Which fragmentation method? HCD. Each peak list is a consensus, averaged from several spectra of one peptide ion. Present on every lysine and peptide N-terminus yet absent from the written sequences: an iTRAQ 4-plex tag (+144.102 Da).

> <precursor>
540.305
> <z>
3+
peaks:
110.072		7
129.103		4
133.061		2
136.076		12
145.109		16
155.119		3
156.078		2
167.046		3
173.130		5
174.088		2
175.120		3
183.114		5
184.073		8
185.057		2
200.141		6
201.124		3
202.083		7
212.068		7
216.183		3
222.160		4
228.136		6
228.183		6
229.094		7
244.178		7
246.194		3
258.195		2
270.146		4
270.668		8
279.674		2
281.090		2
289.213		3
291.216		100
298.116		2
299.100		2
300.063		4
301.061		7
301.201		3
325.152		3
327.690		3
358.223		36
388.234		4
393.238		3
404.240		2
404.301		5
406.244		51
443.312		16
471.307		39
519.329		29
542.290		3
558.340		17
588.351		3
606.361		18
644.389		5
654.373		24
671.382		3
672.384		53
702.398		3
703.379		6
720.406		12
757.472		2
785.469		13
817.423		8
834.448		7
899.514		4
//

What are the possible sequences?
1. VNISNINNSLDK (99%)

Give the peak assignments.
291.22 (y1), 672.38 (b5), 406.24 (y2), 471.31 (b3), 358.22 (b2), 519.33 (y3), 654.37 (b5-H2O), 606.36 (y4), 558.34 (b4), 443.31 (a3), 145.11 (intact tag), 785.47 (b6), 720.41 (y5), 184.07 (SN-H2O internal), 817.42 (y6-NH3), 229.09 (NN internal), 202.08 (SN internal), 244.18 (b1), 834.45 (y6), 228.14 (NI internal), 200.14 (NI-CO internal), 703.38 (y5-NH3), 644.39 (a5), 173.13 (IS-CO internal), 183.11 (IS-H2O internal), 899.51 (b7), 388.23 (y2-H2O), 588.35 (y4-H2O), 216.18 (a1), 201.12 (IS internal), 702.40 (y5-H2O), 757.47 (a6), 174.09 (SN-CO internal)